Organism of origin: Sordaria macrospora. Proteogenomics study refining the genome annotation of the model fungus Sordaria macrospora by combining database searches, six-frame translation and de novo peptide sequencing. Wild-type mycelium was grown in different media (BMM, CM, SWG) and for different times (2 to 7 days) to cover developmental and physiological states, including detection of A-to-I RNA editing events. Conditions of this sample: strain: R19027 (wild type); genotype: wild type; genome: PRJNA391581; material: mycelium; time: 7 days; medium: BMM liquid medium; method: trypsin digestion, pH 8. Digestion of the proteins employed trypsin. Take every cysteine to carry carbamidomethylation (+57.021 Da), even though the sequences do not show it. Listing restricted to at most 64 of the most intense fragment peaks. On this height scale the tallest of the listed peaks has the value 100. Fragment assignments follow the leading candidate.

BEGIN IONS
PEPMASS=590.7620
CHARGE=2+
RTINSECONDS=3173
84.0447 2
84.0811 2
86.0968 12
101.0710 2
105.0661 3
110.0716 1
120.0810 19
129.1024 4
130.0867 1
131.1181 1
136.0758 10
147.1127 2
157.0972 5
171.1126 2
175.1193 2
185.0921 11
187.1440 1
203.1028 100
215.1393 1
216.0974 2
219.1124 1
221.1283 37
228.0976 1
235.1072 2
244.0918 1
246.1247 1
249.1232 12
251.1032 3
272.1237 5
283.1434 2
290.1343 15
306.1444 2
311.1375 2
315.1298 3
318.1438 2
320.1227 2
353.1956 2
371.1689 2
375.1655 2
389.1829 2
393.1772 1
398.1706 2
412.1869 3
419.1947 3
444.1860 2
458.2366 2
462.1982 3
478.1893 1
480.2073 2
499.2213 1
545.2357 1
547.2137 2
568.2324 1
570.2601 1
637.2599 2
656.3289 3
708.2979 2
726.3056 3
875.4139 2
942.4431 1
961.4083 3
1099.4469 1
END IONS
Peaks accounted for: 203.1028 (y2); 290.1343 (y3); 249.1232 (b2); 412.1869 (b3); 499.2213 (b4); 185.0921 (y2-H2O); 272.1237 (y3-H2O); 419.1947 (y4-H2O); 726.3056 (b7-H2O); 221.1283 (a2); 219.1124 (internal AF); 235.1072 (internal FS); 251.1032 (internal YS); 283.1434 (internal FY-CO); 306.1444 (internal SAF); 311.1375 (internal FY); 393.1772 (internal SSAF); 398.1706 (internal FYS); 120.0810 (immonium F); 136.0758 (immonium Y)
Best match: TFYSSSAFSPS
Assignment confidence: 99%
Calculated monoisotopic mass: 1179.5084 Da | Error: +0.9 ppm | From protein: DUF7721 domain-containing protein (SMACR_00186, A0A8S9A4J2) | Residues: 123-133 | Organism: Sordaria macrospora | Stretches of unproven order: T1-F2, S5-F8, P10-S11